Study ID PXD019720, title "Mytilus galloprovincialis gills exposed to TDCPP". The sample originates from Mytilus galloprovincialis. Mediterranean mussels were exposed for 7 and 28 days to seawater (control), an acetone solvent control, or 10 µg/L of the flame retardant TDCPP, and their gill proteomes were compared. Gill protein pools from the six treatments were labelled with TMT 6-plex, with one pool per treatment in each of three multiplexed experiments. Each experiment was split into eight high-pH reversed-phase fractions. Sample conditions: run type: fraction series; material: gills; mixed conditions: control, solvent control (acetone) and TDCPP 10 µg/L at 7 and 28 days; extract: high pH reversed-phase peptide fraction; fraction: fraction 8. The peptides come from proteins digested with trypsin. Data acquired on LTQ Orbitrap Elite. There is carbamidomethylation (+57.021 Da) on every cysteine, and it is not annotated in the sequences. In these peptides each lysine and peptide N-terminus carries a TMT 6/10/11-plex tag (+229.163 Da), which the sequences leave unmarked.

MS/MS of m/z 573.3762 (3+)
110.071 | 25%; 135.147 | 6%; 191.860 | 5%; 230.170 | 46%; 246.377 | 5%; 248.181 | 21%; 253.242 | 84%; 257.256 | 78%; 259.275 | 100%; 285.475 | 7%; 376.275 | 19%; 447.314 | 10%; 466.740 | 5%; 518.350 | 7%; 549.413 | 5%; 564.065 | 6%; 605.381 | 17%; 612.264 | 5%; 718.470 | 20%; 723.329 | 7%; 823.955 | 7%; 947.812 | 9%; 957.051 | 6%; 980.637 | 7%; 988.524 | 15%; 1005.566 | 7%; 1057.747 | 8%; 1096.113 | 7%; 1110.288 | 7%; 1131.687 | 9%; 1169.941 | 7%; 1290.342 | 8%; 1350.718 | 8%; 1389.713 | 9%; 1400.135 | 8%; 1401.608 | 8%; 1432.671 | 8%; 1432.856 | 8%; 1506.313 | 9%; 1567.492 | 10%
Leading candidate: KVNTVLSAAK - 90%
Modifications: only the fixed ones; Formula: C69[13C]12H143N16[15N]3O20; Calculated mass: 1717.1070 Da; Precursor error: -0.2 ppm; Intensity explained: 20%; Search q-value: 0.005; Protein's organism: Mytilus galloprovincialis; Precursor neutral mass: 1717.107 Da
Peaks accounted for:
* 230.170 = intact tag
* 376.275 = y1
* 447.314 = y2
* 518.350 = y3
* 605.381 = y4
* 718.470 = y5
* 1131.687 = y9